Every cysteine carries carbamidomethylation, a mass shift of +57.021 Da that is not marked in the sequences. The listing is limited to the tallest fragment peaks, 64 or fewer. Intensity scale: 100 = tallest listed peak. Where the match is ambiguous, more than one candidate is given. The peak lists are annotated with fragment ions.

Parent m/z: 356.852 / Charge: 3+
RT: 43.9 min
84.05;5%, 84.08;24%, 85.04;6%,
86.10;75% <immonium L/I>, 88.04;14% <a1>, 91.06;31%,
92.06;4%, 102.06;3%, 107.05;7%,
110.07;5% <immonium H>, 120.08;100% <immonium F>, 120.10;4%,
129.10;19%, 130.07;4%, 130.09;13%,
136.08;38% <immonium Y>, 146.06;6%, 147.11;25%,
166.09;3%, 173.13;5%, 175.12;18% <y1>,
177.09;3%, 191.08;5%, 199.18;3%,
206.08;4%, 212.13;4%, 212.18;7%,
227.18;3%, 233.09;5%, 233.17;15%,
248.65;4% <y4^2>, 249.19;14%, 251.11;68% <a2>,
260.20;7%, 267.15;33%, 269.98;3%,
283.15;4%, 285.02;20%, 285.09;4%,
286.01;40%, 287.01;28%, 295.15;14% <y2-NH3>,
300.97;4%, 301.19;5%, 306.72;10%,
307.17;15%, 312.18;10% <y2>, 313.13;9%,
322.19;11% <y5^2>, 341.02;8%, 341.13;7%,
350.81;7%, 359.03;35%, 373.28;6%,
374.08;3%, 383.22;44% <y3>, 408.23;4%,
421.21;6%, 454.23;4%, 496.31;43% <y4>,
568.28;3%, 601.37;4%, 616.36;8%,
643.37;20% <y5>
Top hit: DYFFIAHR (prob. 98%)
Modifications: none
Calculated monoisotopic mass: 1067.5189 Da
Explained intensity: 48%
Protein: Oxygen-dependent coproporphyrinogen-III oxidase, mitochondrial (CPOX, P36551)
Precursor neutral mass: 1067.534 Da
Termini: one end was not made by the enzyme
Residues the ladder does not order: D1-F3

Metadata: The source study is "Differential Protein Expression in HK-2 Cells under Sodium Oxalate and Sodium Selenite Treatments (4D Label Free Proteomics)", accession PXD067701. The sample is from Homo sapiens. Sample conditions: strain: HK-2; material: cells; treatment: sodium oxalate. The proteins had been digested by trypsin. Fragmentation: HCD; instrument: Q Exactive.